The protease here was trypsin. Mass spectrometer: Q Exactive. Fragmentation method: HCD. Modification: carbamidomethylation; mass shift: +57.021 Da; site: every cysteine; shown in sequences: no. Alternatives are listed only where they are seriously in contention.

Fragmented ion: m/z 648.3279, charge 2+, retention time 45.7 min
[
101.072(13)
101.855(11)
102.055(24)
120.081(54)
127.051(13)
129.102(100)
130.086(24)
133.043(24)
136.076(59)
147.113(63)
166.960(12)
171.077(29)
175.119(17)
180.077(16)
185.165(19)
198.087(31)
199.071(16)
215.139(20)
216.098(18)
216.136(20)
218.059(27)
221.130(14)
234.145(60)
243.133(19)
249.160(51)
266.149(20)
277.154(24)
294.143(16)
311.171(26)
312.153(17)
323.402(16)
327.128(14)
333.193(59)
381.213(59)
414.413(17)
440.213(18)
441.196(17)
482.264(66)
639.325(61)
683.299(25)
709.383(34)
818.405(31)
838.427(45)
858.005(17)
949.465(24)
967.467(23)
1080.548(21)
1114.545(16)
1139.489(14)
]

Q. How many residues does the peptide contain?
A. 11 residues.

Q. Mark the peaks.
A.
ion	m/z
y1	147.113
y2	234.145
y3	381.213
y4	482.264
y6	709.383
y7	838.427
y8	967.467
y9	1080.548
b2	216.098
y1-H2O	129.102
y1-NH3	130.086
y2-H2O	216.136
y8-H2O	949.465
b2-H2O	198.087
b2-NH3	199.071
b3-H2O	311.171
b3-NH3	312.153
b4-H2O	440.213
b4-NH3	441.196
b6-H2O	683.299
a1	101.072
prec-H2O(2+)	639.325
internal-IT	215.139
internal-LE	243.133
immonium E	102.055
immonium F	120.081

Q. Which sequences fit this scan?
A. QSLEENITFSK
Assignment confidence: very strong, 99%